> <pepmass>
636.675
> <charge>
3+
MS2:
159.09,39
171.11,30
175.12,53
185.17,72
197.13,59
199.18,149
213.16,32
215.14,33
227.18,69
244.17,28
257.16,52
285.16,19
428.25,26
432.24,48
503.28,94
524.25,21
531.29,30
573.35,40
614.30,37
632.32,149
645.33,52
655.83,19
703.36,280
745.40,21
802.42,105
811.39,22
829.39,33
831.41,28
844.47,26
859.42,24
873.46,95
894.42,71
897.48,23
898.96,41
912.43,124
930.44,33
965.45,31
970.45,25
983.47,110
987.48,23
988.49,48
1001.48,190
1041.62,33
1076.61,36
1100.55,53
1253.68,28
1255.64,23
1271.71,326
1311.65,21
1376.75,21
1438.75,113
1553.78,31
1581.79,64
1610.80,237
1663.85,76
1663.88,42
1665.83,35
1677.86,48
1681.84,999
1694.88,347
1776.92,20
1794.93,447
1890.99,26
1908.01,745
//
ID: LVLIRHGESAWNLENR picked at isotope +1
Certainty: tentative, 40%
Runners-up: ILAGDKNYITMDELRR (speculative, 25%); none of these (speculative, 35%)
Fragment matches for the leading candidate:
imm. W	159.09
y1	175.12
a2	185.17
b2	213.16
y4	531.29
y5	645.33
y6	831.41
y15^2	897.48
b12	1376.75
y13	1581.79
y14-NH3	1677.86
y14	1694.88
y15-NH3	1776.92

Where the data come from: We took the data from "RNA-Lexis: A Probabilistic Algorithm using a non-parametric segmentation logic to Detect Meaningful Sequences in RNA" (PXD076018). Origin (species): Homo sapiens. The proteins had been digested by trypsin. The measurements were made on Orbitrap Exploris 480. Multiply charged fragments may be listed at their singly charged m/z, since the data were charge-deconvoluted.